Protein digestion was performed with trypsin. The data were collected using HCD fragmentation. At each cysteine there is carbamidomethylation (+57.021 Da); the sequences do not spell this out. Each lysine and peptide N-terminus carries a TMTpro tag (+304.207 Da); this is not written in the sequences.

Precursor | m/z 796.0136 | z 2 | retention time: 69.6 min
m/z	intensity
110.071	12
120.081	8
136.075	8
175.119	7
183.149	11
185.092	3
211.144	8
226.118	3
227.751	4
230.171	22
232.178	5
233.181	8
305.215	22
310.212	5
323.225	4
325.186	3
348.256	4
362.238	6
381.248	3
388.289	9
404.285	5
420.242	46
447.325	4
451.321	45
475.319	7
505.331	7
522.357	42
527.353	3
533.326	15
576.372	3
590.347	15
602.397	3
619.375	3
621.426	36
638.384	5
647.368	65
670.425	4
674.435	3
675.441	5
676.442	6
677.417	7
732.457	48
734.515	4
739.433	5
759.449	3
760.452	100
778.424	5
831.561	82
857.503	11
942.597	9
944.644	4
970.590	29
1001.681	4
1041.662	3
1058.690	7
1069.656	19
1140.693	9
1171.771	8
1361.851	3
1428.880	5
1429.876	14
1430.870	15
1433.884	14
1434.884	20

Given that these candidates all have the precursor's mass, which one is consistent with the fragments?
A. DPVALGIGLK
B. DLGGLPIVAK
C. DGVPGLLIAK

DLGGLPIVAK, option B.

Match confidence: probable
Explained peaks: 760.452 b5+; 831.561 y5+; 647.368 b4+; 732.457 a5+; 420.242 b1+; 451.321 y1+; 522.357 y2+; 621.426 y3+; 970.590 b7+; 305.215 tag ion; 1069.656 b8+; 590.347 b3+; 533.326 b2+; 183.149 internal LP-CO; 857.503 b6+; 942.597 a7+; 1140.693 b9+; 211.144 internal LP; 1171.771 y9+; 1058.690 y8+; 505.331 a2+; 310.212 internal PIV; 944.644 y6+; 734.515 y4+; 325.186 internal GGLP; 619.375 a4+; 1041.662 y8-NH3+; 381.248 internal GLPI